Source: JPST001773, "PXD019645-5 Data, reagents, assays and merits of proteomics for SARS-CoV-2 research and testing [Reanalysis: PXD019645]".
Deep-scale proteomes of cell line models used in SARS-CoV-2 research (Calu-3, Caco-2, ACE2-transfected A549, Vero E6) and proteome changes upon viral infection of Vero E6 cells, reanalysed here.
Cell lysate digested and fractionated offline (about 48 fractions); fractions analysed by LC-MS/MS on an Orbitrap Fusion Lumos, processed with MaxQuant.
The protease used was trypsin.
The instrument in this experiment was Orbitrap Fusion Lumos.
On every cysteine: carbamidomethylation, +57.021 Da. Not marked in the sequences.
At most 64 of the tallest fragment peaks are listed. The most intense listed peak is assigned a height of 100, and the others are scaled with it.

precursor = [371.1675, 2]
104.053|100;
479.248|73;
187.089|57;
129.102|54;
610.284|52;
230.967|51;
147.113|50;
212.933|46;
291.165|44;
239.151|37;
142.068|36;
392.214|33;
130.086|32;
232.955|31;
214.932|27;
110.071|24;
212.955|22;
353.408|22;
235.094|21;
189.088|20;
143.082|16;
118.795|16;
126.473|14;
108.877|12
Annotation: 147.113 [y1 +K], 291.165 [y3 +GS], 392.214 [y4 +T], 479.248 [y5 +S], 610.284 [y6 +M], 129.102 [y1-H2O], 130.086 [y1-NH3], 235.094 [a2], 189.088 [internal-ST], 104.053 [imm(M)]
Rank 1: MMSTGSK
Reliability: 0.99
Not ruled out: none found
Modified residues: none | Bond coverage: 5 of 6 | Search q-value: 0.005 | Neutral mass: 740.320 Da